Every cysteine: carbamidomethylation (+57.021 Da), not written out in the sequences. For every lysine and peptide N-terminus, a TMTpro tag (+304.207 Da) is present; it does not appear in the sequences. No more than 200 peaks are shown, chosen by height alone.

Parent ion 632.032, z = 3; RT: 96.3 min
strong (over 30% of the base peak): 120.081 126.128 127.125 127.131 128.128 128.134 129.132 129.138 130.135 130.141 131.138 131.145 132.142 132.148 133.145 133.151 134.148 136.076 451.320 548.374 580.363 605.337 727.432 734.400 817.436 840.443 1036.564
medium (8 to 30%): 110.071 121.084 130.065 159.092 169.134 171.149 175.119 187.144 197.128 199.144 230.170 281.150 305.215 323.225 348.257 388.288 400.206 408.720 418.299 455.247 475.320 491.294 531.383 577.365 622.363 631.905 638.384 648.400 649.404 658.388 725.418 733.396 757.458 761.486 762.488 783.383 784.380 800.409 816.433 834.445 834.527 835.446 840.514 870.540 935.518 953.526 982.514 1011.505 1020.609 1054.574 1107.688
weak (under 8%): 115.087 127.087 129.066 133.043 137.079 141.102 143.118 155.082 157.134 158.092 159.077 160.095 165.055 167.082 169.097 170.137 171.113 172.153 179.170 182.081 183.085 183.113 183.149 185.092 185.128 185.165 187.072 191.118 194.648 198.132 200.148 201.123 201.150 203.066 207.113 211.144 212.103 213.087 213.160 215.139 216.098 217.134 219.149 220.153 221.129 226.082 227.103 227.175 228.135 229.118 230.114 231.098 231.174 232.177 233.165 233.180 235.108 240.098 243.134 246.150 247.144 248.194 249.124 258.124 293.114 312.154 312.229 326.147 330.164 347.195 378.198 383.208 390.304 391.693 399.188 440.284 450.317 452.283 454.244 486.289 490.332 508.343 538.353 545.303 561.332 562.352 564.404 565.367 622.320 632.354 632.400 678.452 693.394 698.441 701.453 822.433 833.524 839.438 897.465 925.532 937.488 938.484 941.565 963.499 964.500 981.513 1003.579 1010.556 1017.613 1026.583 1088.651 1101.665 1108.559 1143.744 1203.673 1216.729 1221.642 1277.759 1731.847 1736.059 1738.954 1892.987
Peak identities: [(120.081, "imm(F)"), (121.084, "imm(F) isotope"), (126.128, "tag reporter"), (127.125, "tag reporter"), (127.131, "tag reporter"), (128.128, "tag reporter"), (128.134, "tag reporter"), (129.132, "tag reporter"), (129.138, "tag reporter"), (130.135, "tag reporter"), (130.141, "tag reporter"), (131.138, "tag reporter"), (131.145, "tag reporter"), (132.142, "tag reporter"), (132.148, "tag reporter"), (133.145, "tag reporter"), (133.151, "tag reporter"), (134.148, "tag reporter"), (136.076, "imm(Y)"), (137.079, "imm(Y) isotope"), (305.215, "intact tag"), (312.154, "int DIT-H2O"), (330.164, "int DIT"), (390.304, "a1"), (418.299, "b1"), (451.320, "y1"), (475.320, "b2"), (562.352, "y2-H2O"), (580.363, "y2"), (638.384, "b3"), (725.418, "b4"), (727.432, "y3"), (822.433, "b5-H2O"), (840.443, "b5"), (840.514, "y4"), (925.532, "a6"), (935.518, "b6-H2O"), (941.565, "y5"), (953.526, "b6"), (1026.583, "a7"), (1036.564, "b7-H2O"), (1054.574, "b7")]
Best match: LGYSDITIFEK
Estimated confidence: 99%
Other contenders: -
Modified residues: only the fixed ones
Chemical formula: C76[13C]14H142N14[15N]4O25
Share of listed intensity explained: 54%
Bonds covered: 10 of 10
Protein match: Dihydropyrimidine dehydrogenase [NADP(+)] (Dpyd, O89000)
Protein positions: 209-219
Measured neutral mass: 1893.074 Da
Stretches of unproven order: none

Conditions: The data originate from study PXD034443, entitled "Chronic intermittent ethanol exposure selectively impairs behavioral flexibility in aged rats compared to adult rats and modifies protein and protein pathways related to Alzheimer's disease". Sample: Rattus norvegicus. Proteins were cut into peptides with trypsin. Run on Q Exactive HF.